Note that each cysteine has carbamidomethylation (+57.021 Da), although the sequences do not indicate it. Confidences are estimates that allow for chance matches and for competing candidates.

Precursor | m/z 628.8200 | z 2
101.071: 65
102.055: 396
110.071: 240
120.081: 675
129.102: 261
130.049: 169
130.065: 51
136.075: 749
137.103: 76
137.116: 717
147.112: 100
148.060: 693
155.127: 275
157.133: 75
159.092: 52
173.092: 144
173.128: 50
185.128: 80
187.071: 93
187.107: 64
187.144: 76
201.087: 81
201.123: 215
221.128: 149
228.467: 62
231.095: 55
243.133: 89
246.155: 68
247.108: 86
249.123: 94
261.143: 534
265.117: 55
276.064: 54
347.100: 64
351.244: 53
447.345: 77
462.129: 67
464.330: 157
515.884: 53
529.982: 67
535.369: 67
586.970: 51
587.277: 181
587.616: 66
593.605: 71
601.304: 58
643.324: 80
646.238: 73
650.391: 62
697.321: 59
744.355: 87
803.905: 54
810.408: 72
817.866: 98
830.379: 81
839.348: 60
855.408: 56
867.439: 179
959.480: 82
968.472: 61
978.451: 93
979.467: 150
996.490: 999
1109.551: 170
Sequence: YPEGLLHWNK
Conf.: very low
Neutral mass: 1255.625 Da
Ions assigned: y1 = 147.11, b7 = 810.41, b8 = 996.49, y1-H2O = 129.10, immonium E = 102.06, immonium H = 110.07, immonium Y = 136.08, immonium W = 159.09

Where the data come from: Organism(s): Homo sapiens. Fragmentation used: HCD.